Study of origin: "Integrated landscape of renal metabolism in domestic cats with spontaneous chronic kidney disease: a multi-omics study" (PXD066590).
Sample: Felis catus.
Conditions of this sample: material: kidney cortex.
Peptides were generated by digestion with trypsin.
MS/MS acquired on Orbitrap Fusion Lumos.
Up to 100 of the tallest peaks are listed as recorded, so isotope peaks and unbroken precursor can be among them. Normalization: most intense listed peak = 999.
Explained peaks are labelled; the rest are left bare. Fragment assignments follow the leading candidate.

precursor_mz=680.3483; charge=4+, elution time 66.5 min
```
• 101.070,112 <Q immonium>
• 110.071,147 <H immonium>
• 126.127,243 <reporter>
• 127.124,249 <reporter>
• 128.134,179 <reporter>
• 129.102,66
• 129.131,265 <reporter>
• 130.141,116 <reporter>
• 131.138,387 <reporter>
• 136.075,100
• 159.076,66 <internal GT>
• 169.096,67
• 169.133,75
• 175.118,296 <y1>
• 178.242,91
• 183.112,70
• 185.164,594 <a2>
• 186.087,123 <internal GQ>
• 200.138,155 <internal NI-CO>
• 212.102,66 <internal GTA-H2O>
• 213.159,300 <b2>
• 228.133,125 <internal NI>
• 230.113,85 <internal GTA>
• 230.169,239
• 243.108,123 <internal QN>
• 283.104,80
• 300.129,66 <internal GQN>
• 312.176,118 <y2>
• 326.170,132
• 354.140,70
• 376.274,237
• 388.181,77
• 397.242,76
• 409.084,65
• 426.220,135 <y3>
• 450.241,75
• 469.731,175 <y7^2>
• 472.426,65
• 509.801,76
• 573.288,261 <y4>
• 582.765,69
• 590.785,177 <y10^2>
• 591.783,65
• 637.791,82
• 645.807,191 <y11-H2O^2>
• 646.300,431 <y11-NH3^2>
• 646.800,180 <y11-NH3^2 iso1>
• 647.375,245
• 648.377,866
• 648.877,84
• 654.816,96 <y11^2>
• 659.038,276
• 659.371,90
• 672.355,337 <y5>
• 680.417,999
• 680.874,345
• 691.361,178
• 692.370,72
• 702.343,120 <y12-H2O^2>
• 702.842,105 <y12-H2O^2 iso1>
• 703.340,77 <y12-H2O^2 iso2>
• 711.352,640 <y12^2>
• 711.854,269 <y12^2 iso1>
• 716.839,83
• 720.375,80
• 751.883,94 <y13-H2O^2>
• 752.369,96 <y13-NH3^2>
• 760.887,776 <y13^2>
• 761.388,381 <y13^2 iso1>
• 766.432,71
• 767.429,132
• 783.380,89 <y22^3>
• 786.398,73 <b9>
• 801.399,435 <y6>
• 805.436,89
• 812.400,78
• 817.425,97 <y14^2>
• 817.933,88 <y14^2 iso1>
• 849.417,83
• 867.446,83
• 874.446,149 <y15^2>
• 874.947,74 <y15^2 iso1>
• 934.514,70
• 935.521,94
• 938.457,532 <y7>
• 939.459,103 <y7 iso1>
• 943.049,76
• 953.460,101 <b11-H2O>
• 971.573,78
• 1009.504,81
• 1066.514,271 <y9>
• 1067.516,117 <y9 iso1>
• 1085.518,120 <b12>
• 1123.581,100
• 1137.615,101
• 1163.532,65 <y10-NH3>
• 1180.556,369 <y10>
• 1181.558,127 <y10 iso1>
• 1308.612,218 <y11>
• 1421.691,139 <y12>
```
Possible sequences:
  VLGTAGTGEGQNIVLQNGAHEVFNHR (0.99)
Modifications: none | Theoretical neutral mass: 2717.3634 Da | Mass error: +0.3 ppm | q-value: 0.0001 | Protein: Enoyl reductase (ER) domain-containing protein (CRYZ, A0ABI7XTE9) | Taxon: Felis catus | Measured neutral mass: 2717.364 Da